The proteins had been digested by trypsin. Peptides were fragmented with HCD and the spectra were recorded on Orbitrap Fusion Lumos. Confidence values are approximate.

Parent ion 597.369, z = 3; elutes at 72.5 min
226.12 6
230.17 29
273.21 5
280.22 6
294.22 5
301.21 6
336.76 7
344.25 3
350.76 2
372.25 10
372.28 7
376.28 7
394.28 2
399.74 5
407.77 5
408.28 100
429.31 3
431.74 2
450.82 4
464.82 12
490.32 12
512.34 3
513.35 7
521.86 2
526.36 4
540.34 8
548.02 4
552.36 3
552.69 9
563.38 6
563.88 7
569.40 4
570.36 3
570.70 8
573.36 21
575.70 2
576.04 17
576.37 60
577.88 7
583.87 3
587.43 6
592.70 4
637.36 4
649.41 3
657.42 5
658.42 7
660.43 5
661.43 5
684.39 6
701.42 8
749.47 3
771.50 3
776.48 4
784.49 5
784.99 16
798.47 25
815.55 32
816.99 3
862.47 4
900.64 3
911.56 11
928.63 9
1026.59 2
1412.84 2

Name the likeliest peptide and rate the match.
- (+229.16)-K(+229.16)IDLPQM(+15.99)NK(+229.16) - near certain, 99%

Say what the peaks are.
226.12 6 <unknown>
230.17 29 <whole tag>
273.21 5 <unknown>
280.22 6 <unknown>
294.22 5 <b1++>
301.21 6 <unknown>
336.76 7 <unknown>
344.25 3 <unknown>
350.76 2 <b2++>
372.25 10 <unknown>
372.28 7 <unknown>
376.28 7 <y1>
394.28 2 <unknown>
399.74 5 <y5-CH4SO++>
407.77 5 <unknown>
408.28 100 <b3++>
429.31 3 <unknown>
431.74 2 <y5++>
450.82 4 <unknown>
464.82 12 <b4++>
490.32 12 <y2>
512.34 3 <unknown>
513.35 7 <b5++>
521.86 2 <unknown>
526.36 4 <unknown>
540.34 8 <unknown>
548.02 4 <unknown>
552.36 3 <unknown>
552.69 9 <unknown>
563.38 6 <unknown>
563.88 7 <unknown>
569.40 4 <unknown>
570.36 3 <unknown>
570.70 8 <unknown>
573.36 21 <y3-CH4SO>
575.70 2 <unknown>
576.04 17 <precursor-CH4SO+++>
576.37 60 <unknown>
577.88 7 <unknown>
583.87 3 <unknown>
587.43 6 <b1>
592.70 4 <unknown>
637.36 4 <y3>
649.41 3 <unknown>
657.42 5 <unknown>
658.42 7 <unknown>
660.43 5 <unknown>
661.43 5 <unknown>
684.39 6 <unknown>
701.42 8 <y4-CH4SO>
749.47 3 <unknown>
771.50 3 <unknown>
776.48 4 <unknown>
784.49 5 <unknown>
784.99 16 <unknown>
798.47 25 <y5-CH4SO>
815.55 32 <b3>
816.99 3 <unknown>
862.47 4 <y5>
900.64 3 <a4>
911.56 11 <y6-CH4SO>
928.63 9 <b4>
1026.59 2 <y7-CH4SO>
1412.84 2 <unknown>

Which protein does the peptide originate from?
Coenzyme A biosynthesis bifunctional protein CoaBC (coaBC, B8FSC0), residues 373 to 381.

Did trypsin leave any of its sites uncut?
The number of missed sites is 1: after K1.

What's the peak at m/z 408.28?
m/z 408.28 = b3++; the first 3 residues (KID), charge 2+.